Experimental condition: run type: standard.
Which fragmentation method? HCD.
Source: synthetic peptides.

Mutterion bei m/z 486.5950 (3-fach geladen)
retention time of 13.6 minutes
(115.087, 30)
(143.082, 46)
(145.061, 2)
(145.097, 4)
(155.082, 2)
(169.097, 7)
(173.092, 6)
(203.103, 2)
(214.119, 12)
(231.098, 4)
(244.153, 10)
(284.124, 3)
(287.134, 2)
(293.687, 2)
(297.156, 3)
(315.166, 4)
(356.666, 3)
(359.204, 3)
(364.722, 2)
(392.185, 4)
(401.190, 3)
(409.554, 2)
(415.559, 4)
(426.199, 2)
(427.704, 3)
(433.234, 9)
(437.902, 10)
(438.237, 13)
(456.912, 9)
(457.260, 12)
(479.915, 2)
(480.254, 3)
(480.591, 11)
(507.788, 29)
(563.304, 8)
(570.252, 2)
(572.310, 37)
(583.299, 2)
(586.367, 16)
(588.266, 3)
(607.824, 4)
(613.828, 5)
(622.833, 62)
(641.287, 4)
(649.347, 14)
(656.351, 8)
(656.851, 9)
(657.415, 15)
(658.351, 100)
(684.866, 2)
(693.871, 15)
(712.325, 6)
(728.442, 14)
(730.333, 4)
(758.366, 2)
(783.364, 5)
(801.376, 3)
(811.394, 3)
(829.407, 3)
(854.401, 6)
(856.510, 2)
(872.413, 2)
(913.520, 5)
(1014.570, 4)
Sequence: AAATETGQAAVPSRK, probability 99%
Error: -0.2 ppm
Intensity explained: 79%
Bond coverage: 10 of 14
Peaks accounted for: a2 115.087; b2 143.082; int. AT-CO 145.097; int. AT-H2O 155.082; int. AT 173.092; int. TE-CO 203.103; b3 214.119; int. TE 231.098; y4++ 244.153; int. TGQ 287.134; y5++ 293.687; b4-H2O 297.156; b4 315.166; y7++ 364.722; y12+++ 415.559; b5-H2O 426.199; y9++ 457.260; precursor-H2O+++ 480.591; y10++ 507.788; y11-H2O++ 563.304; y11++ 572.310; y5 586.367; y12-H2O++ 613.828; y12++ 622.833; y13-H2O++ 649.347; y13++ 658.351; y14-H2O++ 684.866; y14++ 693.871; b8-H2O 712.325; y7 728.442; b8 730.333; b9-H2O 783.364; b9 801.376; b10-H2O 854.401; b10 872.413; y9 913.520; y10 1014.570